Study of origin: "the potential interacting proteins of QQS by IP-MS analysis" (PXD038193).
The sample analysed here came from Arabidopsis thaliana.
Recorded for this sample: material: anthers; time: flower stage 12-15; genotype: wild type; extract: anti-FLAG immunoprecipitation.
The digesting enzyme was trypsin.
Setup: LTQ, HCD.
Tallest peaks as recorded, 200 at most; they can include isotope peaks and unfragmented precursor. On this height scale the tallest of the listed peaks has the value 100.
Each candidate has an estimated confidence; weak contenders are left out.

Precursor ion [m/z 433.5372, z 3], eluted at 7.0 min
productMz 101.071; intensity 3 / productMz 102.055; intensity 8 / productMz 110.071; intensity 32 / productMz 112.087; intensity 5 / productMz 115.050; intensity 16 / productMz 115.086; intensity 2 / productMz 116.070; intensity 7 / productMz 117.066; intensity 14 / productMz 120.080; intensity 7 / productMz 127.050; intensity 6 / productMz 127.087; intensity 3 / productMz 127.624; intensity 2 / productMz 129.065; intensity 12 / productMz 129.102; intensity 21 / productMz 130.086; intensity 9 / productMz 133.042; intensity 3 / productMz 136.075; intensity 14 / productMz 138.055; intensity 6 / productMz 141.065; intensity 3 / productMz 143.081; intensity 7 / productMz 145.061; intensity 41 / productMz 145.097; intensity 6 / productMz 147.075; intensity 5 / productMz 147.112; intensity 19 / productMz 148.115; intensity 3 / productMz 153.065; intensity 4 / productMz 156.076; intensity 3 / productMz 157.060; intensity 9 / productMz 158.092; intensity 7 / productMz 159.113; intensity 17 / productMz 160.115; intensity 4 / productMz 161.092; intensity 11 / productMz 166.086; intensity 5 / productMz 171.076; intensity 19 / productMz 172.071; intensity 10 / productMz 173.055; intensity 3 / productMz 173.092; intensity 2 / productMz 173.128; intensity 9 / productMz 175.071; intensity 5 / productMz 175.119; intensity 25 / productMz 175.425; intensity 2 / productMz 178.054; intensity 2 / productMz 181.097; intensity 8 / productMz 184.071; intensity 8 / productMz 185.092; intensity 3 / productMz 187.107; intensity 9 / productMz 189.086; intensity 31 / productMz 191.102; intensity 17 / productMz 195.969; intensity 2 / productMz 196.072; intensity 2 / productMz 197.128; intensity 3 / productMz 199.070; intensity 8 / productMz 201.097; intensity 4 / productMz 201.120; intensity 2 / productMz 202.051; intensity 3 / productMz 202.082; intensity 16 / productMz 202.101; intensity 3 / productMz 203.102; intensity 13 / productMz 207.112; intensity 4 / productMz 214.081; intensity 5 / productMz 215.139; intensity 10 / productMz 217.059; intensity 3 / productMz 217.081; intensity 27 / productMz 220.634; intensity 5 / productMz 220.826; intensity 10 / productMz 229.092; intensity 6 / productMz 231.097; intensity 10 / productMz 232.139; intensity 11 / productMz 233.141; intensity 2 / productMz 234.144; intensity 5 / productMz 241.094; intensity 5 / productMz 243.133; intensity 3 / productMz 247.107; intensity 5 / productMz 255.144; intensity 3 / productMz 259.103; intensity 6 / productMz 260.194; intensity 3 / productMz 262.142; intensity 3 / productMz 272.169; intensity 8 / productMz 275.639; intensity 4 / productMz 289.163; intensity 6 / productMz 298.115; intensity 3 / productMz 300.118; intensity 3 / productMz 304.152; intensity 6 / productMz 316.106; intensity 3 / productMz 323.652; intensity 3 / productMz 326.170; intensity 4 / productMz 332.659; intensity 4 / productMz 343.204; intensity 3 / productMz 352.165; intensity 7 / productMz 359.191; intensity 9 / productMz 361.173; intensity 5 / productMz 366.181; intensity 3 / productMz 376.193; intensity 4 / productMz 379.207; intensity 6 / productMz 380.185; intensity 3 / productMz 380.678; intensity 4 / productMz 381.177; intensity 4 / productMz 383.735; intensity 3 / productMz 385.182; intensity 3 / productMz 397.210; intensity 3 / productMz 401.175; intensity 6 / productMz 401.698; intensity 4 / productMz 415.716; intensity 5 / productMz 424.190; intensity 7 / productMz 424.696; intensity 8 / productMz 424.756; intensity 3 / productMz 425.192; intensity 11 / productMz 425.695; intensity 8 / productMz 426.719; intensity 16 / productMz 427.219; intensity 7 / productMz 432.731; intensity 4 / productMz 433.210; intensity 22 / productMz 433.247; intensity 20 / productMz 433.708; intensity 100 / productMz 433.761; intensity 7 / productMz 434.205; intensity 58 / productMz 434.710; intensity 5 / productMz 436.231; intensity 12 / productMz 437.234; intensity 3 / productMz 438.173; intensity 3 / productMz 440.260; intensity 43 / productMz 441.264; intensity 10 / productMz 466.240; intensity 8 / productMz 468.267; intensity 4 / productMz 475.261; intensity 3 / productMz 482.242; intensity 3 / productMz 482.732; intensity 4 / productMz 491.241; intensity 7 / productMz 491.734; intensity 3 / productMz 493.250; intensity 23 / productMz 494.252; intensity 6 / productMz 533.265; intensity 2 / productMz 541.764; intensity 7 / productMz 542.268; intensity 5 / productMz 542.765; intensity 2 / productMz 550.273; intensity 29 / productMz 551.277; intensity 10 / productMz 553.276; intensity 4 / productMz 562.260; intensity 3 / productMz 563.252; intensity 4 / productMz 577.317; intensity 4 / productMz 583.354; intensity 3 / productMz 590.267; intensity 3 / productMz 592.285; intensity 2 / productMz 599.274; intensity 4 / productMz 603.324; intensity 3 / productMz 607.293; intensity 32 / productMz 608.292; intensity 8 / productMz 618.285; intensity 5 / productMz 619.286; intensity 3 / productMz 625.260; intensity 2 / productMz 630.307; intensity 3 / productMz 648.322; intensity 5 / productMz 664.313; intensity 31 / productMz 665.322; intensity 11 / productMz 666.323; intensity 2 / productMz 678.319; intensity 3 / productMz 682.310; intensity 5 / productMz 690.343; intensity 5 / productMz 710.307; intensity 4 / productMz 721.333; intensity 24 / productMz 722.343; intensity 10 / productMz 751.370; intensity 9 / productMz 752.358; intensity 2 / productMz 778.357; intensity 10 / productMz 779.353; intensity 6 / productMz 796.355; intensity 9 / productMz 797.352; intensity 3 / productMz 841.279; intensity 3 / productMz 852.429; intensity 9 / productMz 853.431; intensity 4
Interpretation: TDTETSSHPAPR 99%
Modified residues: none; Theoretical neutral mass: 1297.5899 Da; Mass error: -0.1 ppm; Explained intensity: 20%
Ions assigned: y4+ 440.26 | immonium H 110.07 | a2+ 189.09 | b2+ 217.08 | y1+ 175.12 | y8++ 426.72 | y4+ isotope 441.26 | y8+ 852.43 | b2-H2O+ 199.07 | y2+ 272.17 | immonium E 102.06 | y10++ 541.76 | y8++ isotope 427.22 | y1-NH3+ 158.09 | y9++ 491.24 | y5++ 289.16 | y10++ isotope 542.27 | y4++ 220.63 | immonium R-NH3 112.09 | y7++ 376.19 | y9-NH3++ 482.73 | y8+ isotope 853.43 | y5+ 577.32 | y11++ 599.27 | y11-H2O++ 590.27 | y2-NH3+ 255.14 | b3-H2O+ 300.12 | y3+ 343.20 | y10++ 2nd isotope 542.77